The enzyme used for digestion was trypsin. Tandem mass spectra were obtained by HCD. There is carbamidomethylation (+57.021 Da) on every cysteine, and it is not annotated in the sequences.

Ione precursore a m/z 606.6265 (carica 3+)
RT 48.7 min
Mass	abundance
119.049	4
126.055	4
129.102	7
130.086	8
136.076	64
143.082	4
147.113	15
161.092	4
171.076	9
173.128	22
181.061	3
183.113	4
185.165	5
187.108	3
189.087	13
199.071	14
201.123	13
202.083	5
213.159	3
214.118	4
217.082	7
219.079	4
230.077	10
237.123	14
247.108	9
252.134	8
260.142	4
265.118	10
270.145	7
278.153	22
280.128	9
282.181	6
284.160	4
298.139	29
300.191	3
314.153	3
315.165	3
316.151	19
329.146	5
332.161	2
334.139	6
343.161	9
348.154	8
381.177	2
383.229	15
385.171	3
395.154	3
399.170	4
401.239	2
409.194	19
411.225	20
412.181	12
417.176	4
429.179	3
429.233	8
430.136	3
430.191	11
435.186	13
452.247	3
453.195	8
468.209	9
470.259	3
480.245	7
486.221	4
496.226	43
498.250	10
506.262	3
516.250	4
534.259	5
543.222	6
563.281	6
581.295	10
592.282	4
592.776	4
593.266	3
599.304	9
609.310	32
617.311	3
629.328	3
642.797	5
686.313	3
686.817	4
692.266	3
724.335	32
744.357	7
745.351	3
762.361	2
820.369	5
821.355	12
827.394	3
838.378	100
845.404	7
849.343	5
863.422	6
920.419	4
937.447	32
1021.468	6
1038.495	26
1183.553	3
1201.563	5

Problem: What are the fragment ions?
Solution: 147.113 [y1 +K], 278.153 [y2 +M], 409.194 [y3 +M], 496.226 [y4 +S], 609.310 [y5 +L], 724.335 [y6 +D], 838.378 [y7 +N], 937.447 [y8 +V], 1038.495 [y9 +T], 1201.563 [y10 +Y], 217.082 [b2 +ES], 316.151 [b3 +V], 429.233 [b4 +L], 617.311 [b6 +ST], 129.102 [y1-H2O], 130.086 [y1-NH3], 260.142 [y2-H2O], 592.282 [y5-NH3], 820.369 [y7-H2O], 821.355 [y7-NH3], 920.419 [y8-NH3], 1021.468 [y9-NH3], 1183.553 [y10-H2O], 642.797 [y11-H2O^2+], 686.313 [y12-H2O^2+], 199.071 [b2-H2O], 298.139 [b3-H2O], 411.225 [b4-H2O], 498.250 [b5-H2O], 599.304 [b6-H2O], 762.361 [b7-H2O], 863.422 [b8-H2O], 189.087 [a2], 401.239 [a4], 173.128 [internal-LS-CO], 183.113 [internal-LS-H2O], 185.165 [internal-VL-CO], 187.108 [internal-SV], 201.123 [internal-LS], 202.083 [internal-ND-CO], 213.159 [internal-VL], 214.118 [internal-VN], 219.079 [internal-SM], 230.077 [internal-ND], 237.123 [internal-TY-CO], 247.108 [internal-TY-H2O], 265.118 [internal-TY], 282.181 [internal-SVL-H2O], 300.191 [internal-SVL], 314.153 [internal-LSM-H2O], 315.165 [internal-TVN], 329.146 [internal-VND], 332.161 [internal-LSM], 343.161 [internal-NDL], 430.191 [internal-TVND], 453.195 [internal-STYT], 136.076 [Y immonium], 686.817 [y12-H2O^2+ 13C]

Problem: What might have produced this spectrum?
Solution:
1. ESVLSTYTVNDLSMMK - 99%

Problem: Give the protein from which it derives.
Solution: Carnosine N-methyltransferase (CARNMT1, Q8N4J0), residues 380 to 395.

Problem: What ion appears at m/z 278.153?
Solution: You are looking at y2 at m/z 278.153, which corresponds to the last 2 residues (MK), charge 1+.